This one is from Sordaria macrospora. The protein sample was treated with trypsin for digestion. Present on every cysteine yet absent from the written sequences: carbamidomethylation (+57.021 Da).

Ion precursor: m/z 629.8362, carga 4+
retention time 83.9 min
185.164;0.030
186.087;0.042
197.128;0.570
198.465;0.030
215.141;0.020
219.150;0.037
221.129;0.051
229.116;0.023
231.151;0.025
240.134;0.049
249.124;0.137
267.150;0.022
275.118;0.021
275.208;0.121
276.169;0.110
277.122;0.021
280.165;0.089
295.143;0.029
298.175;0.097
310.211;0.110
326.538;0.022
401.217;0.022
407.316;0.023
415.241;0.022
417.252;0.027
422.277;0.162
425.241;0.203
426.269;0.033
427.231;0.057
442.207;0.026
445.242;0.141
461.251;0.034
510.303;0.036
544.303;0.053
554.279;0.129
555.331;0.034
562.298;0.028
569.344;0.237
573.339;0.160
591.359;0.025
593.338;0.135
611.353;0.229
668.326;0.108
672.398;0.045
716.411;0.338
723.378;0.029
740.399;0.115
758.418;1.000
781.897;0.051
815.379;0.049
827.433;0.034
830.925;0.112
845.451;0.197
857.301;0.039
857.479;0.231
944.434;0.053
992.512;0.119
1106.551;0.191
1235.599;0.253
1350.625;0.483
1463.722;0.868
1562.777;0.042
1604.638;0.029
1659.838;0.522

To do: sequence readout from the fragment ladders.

Charge 4+ and m/z 629.8362 put the neutral mass of the precursor at 2515.316 Da.

With water plus a proton (19.018) as the starting point, the y ladder from the C-terminus reads:
y2 275.208: +256.190 = perhaps K + K
y3 422.277: +147.069 = F
y4 569.344: +147.067 = F
y5 716.411: +147.067 = F
y6 845.451: +129.040 = E
y7 992.512: +147.061 = F
y8 1106.551: +114.039 = N
y9 1235.599: +129.048 = E
y10 1350.625: +115.026 = D
y11 1463.722: +113.097 = L/I
y12 1562.777: +99.055 = V
y13 1659.838: +97.061 = P
Final y -> MH+: 856.48 = a gap of unknown composition

b ladder, read from the N-terminal end, beginning with a proton (1.007):
b2 186.087: +185.080 = possibly A + N, or G + Q (order not shown)
b 510.303: +324.216 = a gap of unknown composition
b 611.353: +101.050 = T
b 758.418: +147.065 = F
b 857.479: +99.061 = V

Together the steps give [185.080][324.216]TFVPVLDENFEFFF[256.190], with each open stretch written as its mass. Leu and Ile weigh the same, so both are written L.

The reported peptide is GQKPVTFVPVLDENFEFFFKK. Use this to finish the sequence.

185.080 Da is GQ, whose residues add up to 185.080.
324.216 Da is KPV, whose residues add up to 324.216.
256.190 Da is KK, whose residues add up to 256.190.
Calculated mass 2515.315 Da; observed 2515.316 Da.

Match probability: 0.99
Marked peaks:
| m/z | ion |
|---|---|
| 275.208 | y2 |
| 422.277 | y3 |
| 569.344 | y4 |
| 716.411 | y5 |
| 845.451 | y6 |
| 992.512 | y7 |
| 1106.551 | y8 |
| 1235.599 | y9 |
| 1350.625 | y10 |
| 1463.722 | y11 |
| 1562.777 | y12 |
| 781.897 | y12++ |
| 1659.838 | y13 |
| 186.087 | b2 |
| 510.303 | b5 |
| 611.353 | b6 |
| 758.418 | b7 |
| 857.479 | b8 |
| 827.433 | y6-H2O |
| 593.338 | b6-H2O |
| 740.399 | b7-H2O |
| 197.128 | PV internal |
| 221.129 | TF-CO internal |
| 229.116 | LD internal |
| 249.124 | TF internal |
| 267.150 | FF-CO internal |
| 276.169 | FK internal |
| 280.165 | PVT-H2O internal |
| 295.143 | FF internal |
| 298.175 | PVT internal |
| 310.211 | PVL internal |
| 425.241 | PVLD internal |
| 426.269 | KPVT internal |
| 445.242 | PVTF internal |
| 554.279 | PVLDE internal |
| 668.326 | PVLDEN internal |